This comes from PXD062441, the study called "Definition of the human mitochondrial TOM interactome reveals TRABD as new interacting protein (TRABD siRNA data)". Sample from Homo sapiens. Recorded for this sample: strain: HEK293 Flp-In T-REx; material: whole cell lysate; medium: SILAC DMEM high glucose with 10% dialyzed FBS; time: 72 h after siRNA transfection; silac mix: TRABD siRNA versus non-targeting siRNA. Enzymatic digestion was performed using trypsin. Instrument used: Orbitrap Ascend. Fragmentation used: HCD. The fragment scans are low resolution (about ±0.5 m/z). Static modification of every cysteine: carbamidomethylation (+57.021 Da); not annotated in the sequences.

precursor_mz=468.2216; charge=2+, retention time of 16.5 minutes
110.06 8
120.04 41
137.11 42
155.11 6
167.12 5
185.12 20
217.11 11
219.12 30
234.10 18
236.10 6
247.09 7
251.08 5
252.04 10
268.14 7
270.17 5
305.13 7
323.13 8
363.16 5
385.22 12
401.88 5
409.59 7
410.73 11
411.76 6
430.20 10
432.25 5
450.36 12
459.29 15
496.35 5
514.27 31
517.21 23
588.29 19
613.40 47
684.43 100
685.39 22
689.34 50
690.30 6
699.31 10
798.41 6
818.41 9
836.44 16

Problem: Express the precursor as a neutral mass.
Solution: 934.429 Da, the result of (m/z minus 1.00728) times 2.

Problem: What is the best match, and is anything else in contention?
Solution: VFTASCDK(+8.01)
Certainty: 99%
Close rivals: none

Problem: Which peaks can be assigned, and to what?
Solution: 120.04: imm F, 137.11: y1-H2O, 155.11: y1, 219.12: a2, 247.09: b2, 270.17: y2, 430.20: y3, 459.29: parent-H2O++, 517.21: y4, 588.29: y5, 689.34: y6, 690.30: y6 isotope, 818.41: y7-H2O, 836.44: y7